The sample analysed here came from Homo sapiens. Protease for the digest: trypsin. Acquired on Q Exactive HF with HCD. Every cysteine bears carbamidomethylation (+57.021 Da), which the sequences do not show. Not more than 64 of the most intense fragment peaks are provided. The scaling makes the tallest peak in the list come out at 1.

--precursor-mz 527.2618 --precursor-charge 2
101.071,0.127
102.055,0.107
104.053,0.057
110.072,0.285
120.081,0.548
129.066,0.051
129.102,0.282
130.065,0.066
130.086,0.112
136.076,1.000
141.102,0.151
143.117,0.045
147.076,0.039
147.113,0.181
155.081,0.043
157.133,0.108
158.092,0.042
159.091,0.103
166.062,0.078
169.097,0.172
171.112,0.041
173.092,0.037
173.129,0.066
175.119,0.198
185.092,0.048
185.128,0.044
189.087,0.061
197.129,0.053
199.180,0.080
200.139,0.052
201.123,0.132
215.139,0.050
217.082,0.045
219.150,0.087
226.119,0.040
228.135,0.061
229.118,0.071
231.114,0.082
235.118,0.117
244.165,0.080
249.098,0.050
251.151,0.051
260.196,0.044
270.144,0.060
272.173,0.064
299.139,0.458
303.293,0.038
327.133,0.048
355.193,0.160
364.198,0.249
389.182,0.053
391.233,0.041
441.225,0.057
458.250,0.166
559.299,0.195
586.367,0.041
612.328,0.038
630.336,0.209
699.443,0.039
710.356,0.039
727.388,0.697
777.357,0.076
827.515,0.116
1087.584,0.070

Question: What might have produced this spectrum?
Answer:
1. YYPATPWR | secure

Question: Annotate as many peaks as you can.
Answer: 136.076 Imm-Y, 727.388 y6, 299.139 a2, 364.198 y6 2+, 630.336 y5, 175.119 y1, 559.299 y4, 169.097 internal PA, 458.250 y3, 355.193 y6-H2O 2+, 141.102 internal PA-CO, 159.091 Imm-W, 270.144 internal PAT, 441.225 y3-NH3, 327.133 b2, 155.081 internal AT-H2O, 158.092 y1-NH3, 710.356 y6-NH3, 612.328 y5-H2O, 173.092 internal AT